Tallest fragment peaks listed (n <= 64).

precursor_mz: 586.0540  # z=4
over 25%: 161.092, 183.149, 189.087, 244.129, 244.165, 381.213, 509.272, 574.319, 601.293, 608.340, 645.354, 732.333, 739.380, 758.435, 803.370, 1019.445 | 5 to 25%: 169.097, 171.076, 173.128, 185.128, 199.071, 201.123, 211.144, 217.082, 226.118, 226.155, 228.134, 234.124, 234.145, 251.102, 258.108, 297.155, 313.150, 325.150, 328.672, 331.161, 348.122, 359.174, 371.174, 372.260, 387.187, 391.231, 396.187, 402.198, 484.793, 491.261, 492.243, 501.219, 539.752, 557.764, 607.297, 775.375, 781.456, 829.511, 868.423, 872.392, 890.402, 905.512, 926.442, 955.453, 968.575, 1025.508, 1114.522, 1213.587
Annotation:
  161.09 a2
  171.08 b2-H2O
  189.09 b2
  226.16 y2-H2O
  244.17 y2
  258.11 b3-H2O
  313.15 internal SDK-H2O
  331.16 internal SDK
  371.17 internal C(cam)PL
  372.26 y3
  387.19 internal IASD
  402.20 internal ASDK
  484.79 y9++
  557.76 b10++
  574.32 y5
  607.30 b11++
  645.35 y6
  758.44 y7
  872.39 b8
  968.58 y9
  1114.52 b10
  1213.59 b11
Suggested sequence: TSSLQSHMLEVC(cam)PLIASDKPK
Probability correct: 99%
Other candidates: nothing close
Modifications: carbamidomethylation on C12
Mass error: +2.2 ppm
Matched intensity: 36%
Backbone bonds with an ion: 10 of 20
Observed mass: 2340.187 Da
Order not shown by the fragments: T1-S2, S3-M8, L9-E10, P13-L14, S17-D18, P20-K21

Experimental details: Digestion protease: trypsin. Spectra were acquired by HCD fragmentation; the instrument was Q Exactive.